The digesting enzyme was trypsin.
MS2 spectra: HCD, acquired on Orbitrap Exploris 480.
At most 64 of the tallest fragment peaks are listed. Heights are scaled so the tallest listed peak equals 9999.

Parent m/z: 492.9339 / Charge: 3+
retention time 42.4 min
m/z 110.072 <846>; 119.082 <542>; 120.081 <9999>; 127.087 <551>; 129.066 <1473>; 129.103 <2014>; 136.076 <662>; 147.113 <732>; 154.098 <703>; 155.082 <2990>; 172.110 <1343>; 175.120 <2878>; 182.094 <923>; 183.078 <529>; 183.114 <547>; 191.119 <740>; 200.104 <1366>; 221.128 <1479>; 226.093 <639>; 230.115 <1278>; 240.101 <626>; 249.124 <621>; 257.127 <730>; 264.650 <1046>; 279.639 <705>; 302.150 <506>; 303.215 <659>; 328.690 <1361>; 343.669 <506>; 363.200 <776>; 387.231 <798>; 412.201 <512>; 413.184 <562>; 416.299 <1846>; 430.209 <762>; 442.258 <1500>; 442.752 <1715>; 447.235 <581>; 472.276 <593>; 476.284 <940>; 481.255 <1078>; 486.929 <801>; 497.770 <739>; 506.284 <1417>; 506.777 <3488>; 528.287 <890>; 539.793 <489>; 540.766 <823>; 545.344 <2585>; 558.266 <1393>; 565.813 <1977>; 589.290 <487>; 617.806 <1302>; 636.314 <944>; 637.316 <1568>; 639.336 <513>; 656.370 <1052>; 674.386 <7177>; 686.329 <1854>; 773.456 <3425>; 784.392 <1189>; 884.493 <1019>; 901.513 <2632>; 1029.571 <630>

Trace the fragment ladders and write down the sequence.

The neutral mass of the precursor (m/z 492.9339, 3+) is 1475.780 Da.

Reading from the C-terminal end, the y series starts at water plus a proton (19.018):
y1 175.120: +156.102 = R
y2 303.215: +128.095 = K
y3 416.299: +113.084 = L/I
y4 545.344: +129.045 = E
y5 674.386: +129.042 = E
y6 773.456: +99.070 = V
y7 901.513: +128.057 = Q
y8 1029.571: +128.058 = Q
Step from the last y ion to MH+: 447.22 = unidentified residues

Combined: <447.22>QQVEELKR. These steps give only the mass of each gap. L = Leu or Ile.

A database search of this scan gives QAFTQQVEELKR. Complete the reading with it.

The gap of 447.22 is QAFT, calculated 447.212.
Peptide mass: 1475.773 Da (calculated).

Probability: 99%
Assigned peaks: {"175.120": "y(1)", "303.215": "y(2)", "416.299": "y(3)", "545.344": "y(4)", "674.386": "y(5)", "773.456": "y(6)", "387.231": "y(6)^2", "901.513": "y(7)", "1029.571": "y(8)", "565.813": "y(9)^2", "200.104": "b(2)", "656.370": "y(5)-18", "328.690": "y(5)-18^2", "884.493": "y(7)-17", "442.258": "y(7)-18^2", "442.752": "y(7)-17^2", "506.284": "y(8)-18^2", "506.777": "y(8)-17^2", "182.094": "b(2)-18", "183.078": "b(2)-17", "430.209": "b(4)-18", "558.266": "b(5)-18", "686.329": "b(6)-18", "172.110": "a(2)", "486.929": "precursor-18^3", "221.128": "internal FT-28", "230.115": "internal TQ", "249.124": "internal FT", "257.127": "internal QQ", "120.081": "immonium F"}